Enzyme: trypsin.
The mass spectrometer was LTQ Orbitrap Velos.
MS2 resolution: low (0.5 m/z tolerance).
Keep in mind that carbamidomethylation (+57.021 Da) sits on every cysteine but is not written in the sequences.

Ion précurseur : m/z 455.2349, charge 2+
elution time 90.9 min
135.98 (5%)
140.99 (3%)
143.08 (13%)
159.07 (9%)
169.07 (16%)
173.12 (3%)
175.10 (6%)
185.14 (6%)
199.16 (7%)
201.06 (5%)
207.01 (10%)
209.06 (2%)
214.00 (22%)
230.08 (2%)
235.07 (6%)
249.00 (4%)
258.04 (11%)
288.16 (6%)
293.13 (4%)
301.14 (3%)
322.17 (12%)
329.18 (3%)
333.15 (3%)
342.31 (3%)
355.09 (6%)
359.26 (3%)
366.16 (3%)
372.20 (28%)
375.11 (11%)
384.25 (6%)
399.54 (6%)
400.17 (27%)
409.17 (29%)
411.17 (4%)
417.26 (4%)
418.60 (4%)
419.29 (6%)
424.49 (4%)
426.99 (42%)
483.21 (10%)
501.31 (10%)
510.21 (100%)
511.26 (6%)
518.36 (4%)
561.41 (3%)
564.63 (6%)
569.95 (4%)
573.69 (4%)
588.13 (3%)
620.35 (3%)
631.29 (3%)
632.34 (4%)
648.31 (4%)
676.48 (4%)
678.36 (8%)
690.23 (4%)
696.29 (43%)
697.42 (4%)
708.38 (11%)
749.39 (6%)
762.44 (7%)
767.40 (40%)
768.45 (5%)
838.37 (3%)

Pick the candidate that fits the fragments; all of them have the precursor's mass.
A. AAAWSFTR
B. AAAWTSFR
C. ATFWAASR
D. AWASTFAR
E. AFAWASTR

Choose B, AAAWTSFR. Matching the b and y ions to the spectrum gives 10 for A, 14 for B, 6 for C, 5 for D and 4 for E.

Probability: 0.99
Marked peaks: b2 at 143.08 | imm W at 159.07 | y1 at 175.10 | b3 at 214.00 | y2 at 322.17 | a4 at 372.20 | b4 at 400.17 | y3 at 409.17 | b5-H2O at 483.21 | b5 at 501.31 | y4 at 510.21 | y4 13C at 511.26 | y5-H2O at 678.36 | y5 at 696.29 | y5 13C at 697.42 | y6-H2O at 749.39 | y6 at 767.40 | y6 13C at 768.45 | y7 at 838.37